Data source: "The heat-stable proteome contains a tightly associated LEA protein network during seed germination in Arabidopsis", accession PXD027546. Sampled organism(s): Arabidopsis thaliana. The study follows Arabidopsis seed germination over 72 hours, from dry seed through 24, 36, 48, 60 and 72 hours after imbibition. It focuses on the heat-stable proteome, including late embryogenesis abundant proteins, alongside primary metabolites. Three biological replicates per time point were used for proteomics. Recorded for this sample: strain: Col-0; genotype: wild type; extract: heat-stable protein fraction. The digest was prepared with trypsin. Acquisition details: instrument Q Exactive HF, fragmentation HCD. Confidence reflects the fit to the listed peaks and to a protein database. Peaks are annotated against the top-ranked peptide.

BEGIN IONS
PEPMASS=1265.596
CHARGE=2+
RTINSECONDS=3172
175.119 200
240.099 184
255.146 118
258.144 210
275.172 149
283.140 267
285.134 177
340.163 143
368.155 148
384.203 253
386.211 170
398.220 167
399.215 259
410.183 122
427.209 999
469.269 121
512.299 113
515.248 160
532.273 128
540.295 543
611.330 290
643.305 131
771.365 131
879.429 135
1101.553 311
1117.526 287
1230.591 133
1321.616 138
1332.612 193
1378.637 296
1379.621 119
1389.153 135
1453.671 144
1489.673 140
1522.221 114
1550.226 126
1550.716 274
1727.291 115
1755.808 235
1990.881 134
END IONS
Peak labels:
275.172  y2+
532.273  y4+
1117.526  y10+
1321.616  y12+
1378.637  y13+
427.209  b3+
540.295  b4+
611.330  b5+
258.144  y2-NH3+
515.248  y4-NH3+
643.305  y5-NH3+
771.365  y6-NH3+
1489.673  y14-NH3+
1453.671  b14-NH3+
399.215  a3+
512.299  a4+
285.134  internal-FH
398.220  internal-FHL
First choice: [Carbamyl]-VFHLAGNNQQGGFGGSQQQQEQK [40%]